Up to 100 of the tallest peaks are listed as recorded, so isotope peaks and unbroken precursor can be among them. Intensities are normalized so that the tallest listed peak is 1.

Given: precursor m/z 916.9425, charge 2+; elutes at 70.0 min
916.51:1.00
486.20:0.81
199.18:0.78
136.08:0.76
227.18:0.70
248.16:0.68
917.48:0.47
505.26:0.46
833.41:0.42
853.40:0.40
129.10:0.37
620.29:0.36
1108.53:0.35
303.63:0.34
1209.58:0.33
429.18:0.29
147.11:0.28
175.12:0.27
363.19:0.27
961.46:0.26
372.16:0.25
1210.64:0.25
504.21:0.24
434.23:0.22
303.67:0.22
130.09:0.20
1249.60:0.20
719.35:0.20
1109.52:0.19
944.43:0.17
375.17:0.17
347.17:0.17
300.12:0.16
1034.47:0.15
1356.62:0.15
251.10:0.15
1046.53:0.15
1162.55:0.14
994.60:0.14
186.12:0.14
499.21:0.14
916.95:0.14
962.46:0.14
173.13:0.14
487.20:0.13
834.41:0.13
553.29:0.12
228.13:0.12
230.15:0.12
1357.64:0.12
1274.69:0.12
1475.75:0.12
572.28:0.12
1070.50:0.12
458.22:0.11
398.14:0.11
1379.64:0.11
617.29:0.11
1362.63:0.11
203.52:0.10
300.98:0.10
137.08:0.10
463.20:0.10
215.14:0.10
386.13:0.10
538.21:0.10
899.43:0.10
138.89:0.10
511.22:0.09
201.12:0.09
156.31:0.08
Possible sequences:
#1 LLYSM[+15.9949]TFQNVDAADTK [99%]
Precursor error: +2.3 ppm; Matched intensity: 47%; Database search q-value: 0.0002; From protein: Pericentrin (PCNT, O95613); Position in protein: 2080-2095; Protein's organism: Homo sapiens; Measured neutral mass: 1831.870 Da
Assigned peaks:
147.11 y1 +K
248.16 y2 +T
363.19 y3 +D
434.23 y4 +A
505.26 y5 +A
620.29 y6 +D
719.35 y7 +V
833.41 y8 +N
961.46 y9 +Q
1108.53 y10 +F
1209.58 y11 +T
1356.62 y12 +M[+15.9949]
227.18 b2 +LL
129.10 y1-H2O
130.09 y1-NH3
230.15 y2-H2O
944.43 y9-NH3
1379.64 y13-CH4SO
199.18 a2
251.10 int(YS)
398.14 int(YSM[+15.9949])
511.22 int(LYSM[+15.9949])
136.08 immonium Y
137.08 immonium Y iso1
834.41 y8 iso1
962.46 y9 iso1

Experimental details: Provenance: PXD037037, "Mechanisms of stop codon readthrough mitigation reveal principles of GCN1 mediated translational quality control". The study covers Caenorhabditis elegans and Homo sapiens. Proteins were digested with trypsin. Spectra from Q Exactive HF, fragmentation method HCD.